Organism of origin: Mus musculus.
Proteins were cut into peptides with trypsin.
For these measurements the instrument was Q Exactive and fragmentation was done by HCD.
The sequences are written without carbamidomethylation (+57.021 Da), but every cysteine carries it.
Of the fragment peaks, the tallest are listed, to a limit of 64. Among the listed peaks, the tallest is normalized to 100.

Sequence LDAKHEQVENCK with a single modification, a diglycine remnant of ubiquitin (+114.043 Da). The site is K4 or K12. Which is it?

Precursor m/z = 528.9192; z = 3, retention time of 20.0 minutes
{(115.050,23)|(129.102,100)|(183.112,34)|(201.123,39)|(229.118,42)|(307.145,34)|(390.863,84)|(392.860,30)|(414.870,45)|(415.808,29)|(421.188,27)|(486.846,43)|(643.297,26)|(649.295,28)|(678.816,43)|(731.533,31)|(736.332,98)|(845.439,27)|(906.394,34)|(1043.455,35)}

Checked against y2 at 307.145, y7 at 906.394 and y8 at 1043.455: K4 fits, no fit for K12. It sits on K4: LDAK[+114.0429]HEQVENCK.

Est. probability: 0.99
Assignments:
307.145  y2
421.188  y3
649.295  y5
906.394  y7
1043.455  y8
643.297  y9 2+
678.816  y10 2+
736.332  y11 2+
229.118  b2
129.102  y1-H2O
201.123  a2